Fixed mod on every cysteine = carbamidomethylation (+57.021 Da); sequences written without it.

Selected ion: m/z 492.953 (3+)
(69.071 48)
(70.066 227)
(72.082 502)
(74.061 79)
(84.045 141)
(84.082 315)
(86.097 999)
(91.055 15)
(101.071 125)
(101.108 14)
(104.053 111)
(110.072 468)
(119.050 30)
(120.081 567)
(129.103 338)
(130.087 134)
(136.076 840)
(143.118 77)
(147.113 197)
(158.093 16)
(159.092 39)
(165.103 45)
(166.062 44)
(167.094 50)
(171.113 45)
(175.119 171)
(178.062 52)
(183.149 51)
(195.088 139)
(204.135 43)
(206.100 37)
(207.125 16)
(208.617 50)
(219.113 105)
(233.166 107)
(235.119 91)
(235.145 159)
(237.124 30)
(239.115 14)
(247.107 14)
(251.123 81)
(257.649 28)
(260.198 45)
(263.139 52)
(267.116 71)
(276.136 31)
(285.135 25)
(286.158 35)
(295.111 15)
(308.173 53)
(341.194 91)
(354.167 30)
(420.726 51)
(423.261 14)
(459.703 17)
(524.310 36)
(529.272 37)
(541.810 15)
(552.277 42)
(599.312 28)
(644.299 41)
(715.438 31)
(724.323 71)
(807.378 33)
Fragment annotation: 147.113 -> y1 +K; 74.061 -> y1++; 260.198 -> y2 +L; 423.261 -> y3 +Y; 524.310 -> y4 +T; 171.113 -> b2 +IG; 308.173 -> b3 +H; 599.312 -> b6 +PHG; 420.726 -> b8++ +LQ; 129.103 -> y1-H2O; 130.087 -> y1-NH3; 143.118 -> a2; 167.094 -> internal GH-CO; 195.088 -> internal GH; 207.125 -> internal HP-CO; 235.119 -> internal HP; 70.066 -> imm(P); 84.045 -> imm(Q-NH3); 84.082 -> imm(K-NH3); 86.097 -> imm(L/I); 101.071 -> imm(Q); 101.108 -> imm(K); 110.072 -> imm(H); 136.076 -> imm(Y)
Best candidate: IGHPHGLQITYLK (confidence 99%)
Chemical formula: C69H109N19O17
Monoisotopic mass: 1475.8249 Da
Share of listed intensity explained: 60%
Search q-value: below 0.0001
Organism: Felis catus
Measured neutral mass: 1475.837 Da
Residues whose order the peaks leave open: I1-G2, P4-G6, L7-Q8

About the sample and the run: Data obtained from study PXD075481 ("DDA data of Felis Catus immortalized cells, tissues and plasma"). The sample was taken from Felis catus. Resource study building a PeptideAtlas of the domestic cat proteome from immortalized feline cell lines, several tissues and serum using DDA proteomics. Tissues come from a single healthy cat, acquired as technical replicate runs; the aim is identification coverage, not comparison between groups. Experimental condition: material: brain tissue; health: healthy. The protease used was trypsin. Tandem mass spectra were obtained on Q Exactive HF by means of HCD fragmentation.